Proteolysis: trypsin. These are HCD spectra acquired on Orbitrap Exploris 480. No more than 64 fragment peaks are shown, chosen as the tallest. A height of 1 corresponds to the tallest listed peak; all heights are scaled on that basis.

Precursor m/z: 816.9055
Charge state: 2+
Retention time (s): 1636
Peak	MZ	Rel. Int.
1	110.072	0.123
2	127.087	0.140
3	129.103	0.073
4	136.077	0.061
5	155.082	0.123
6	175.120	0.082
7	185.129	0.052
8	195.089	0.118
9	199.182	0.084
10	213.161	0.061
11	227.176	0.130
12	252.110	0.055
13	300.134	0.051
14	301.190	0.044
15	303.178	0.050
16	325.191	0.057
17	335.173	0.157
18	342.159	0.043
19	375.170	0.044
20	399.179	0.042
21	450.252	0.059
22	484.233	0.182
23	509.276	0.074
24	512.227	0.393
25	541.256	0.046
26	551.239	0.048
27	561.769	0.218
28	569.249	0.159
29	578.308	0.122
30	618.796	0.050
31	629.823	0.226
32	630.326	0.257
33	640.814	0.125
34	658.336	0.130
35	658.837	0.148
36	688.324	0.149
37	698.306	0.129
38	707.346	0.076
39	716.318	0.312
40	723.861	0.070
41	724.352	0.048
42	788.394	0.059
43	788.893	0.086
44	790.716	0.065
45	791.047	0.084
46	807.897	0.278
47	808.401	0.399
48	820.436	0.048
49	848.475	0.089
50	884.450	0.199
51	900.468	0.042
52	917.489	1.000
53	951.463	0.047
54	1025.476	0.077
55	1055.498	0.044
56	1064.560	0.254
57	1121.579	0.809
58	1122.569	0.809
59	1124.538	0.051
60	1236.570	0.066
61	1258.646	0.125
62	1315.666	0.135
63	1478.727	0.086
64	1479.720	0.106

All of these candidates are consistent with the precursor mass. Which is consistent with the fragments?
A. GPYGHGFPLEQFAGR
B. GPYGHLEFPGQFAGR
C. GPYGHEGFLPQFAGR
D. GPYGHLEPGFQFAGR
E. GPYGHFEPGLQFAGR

A fits best. How many b and y ions match? 21 for A, 15 for B, 15 for C, 15 for D and 15 for E.

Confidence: 0.99
Assigned peaks: immonium H = 110.072; a2 = 127.087; immonium Y = 136.077; b2 = 155.082; y1 = 175.120; GH internal = 195.089; GHG internal = 252.110; b3-H2O = 300.134; y3 = 303.178; HGF internal = 342.159; b4 = 375.170; GHGF internal = 399.179; y4 = 450.252; a5 = 484.233; b5 = 512.227; a6 = 541.256; b6-H2O = 551.239; b6 = 569.249; y5 = 578.308; y11 2+ = 629.823; y11 2+ 13C = 630.326; y12 2+ = 658.336; y12 2+ 13C = 658.837; a7 = 688.324; b7-H2O = 698.306; y6 = 707.346; b7 = 716.318; y14 2+ = 788.394; y14 2+ 13C = 788.893; precursor-H2O 2+ = 807.897; precursor-H2O 2+ 13C = 808.401; y7 = 820.436; y8-NH3 = 900.468; y8 = 917.489; b10 = 1055.498; y9 = 1064.560; y10 = 1121.579; y11 = 1258.646; y12 = 1315.666; y13 = 1478.727; y13 13C = 1479.720